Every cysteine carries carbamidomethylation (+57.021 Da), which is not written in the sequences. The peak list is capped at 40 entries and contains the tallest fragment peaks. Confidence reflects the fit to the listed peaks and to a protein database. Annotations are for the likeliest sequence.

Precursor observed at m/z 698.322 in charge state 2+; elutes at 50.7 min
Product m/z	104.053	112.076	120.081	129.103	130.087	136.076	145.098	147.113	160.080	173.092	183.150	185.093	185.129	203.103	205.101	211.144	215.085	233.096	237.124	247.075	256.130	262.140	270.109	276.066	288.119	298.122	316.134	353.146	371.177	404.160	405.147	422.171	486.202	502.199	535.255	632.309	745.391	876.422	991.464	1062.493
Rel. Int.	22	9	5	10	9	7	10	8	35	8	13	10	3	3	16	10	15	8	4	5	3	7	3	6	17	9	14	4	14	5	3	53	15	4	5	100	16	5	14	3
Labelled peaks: 147.11 (y1), 262.14 (y2), 422.17 (y3), 535.26 (y4), 632.31 (y5), 745.39 (y6), 991.46 (y8), 1062.49 (y9), 233.10 (b2), 129.10 (y1-H2O), 130.09 (y1-NH3), 404.16 (y3-H2O), 405.15 (y3-NH3), 215.09 (b2-H2O), 316.13 (b3-H2O), 502.20 (b5-H2O), 205.10 (a2), 145.10 (internal TA-CO), 173.09 (internal TA), 183.15 (internal LP-CO), 185.09 (internal TT-H2O), 203.10 (internal TT), 211.14 (internal LP), 247.08 (internal DM), 270.11 (internal TAD-H2O), 276.07 (internal CD), 288.12 (internal TAD), 371.18 (internal PIC), 486.20 (internal PICD), 104.05 (imm(M))
Assignment: MTTADMLPICDK
Confidence in the match: near certain
Backbone bonds with an ion: 9 of 11

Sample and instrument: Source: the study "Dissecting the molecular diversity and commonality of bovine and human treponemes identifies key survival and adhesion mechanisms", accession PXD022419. The sample: material: cell pellet. The digestion used trypsin. The instrument in this experiment was Q Exactive.